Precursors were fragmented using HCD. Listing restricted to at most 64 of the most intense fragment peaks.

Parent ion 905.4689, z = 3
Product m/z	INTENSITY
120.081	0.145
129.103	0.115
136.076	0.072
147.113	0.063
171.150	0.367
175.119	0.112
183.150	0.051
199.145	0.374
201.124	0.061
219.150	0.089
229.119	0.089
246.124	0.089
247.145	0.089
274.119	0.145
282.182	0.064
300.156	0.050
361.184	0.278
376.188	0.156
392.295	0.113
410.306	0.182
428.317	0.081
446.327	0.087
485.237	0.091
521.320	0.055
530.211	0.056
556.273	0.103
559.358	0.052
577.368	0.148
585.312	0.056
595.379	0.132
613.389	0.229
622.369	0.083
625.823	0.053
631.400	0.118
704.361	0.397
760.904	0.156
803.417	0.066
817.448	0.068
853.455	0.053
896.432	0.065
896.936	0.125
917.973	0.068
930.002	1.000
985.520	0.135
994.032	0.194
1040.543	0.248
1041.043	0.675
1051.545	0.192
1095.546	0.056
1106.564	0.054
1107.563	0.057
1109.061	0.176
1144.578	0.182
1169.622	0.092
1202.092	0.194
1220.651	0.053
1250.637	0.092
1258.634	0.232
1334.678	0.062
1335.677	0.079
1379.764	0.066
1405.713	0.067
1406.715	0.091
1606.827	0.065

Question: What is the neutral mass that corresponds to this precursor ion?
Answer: 2713.385 Da, where the mass equals 3 times (m/z − 1.00728).

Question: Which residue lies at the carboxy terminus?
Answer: Arginine (R).

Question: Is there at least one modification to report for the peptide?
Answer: No, nothing to report.

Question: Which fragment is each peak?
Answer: y1 at 175.12; y3 at 361.18; y12^2 at 704.36; y13^2 at 760.90; y14^2 at 817.45; y16^2 at 930.00; y17^2 at 994.03; y18^2 at 1051.55; y19^2 at 1109.06; y20^2 at 1144.58; y21^2 at 1202.09; y22^2 at 1258.63; b2 at 199.15; y10-H2O at 1106.56; y10-NH3 at 1107.56; y17-NH3^2 at 985.52; a2 at 171.15; int. LD-CO at 201.12; int. LD at 229.12; int. LDA at 300.16

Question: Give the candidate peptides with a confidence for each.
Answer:
#1 VVLDADDQPQLLPWIRPQPGDGER, 99%

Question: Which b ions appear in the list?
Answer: b2.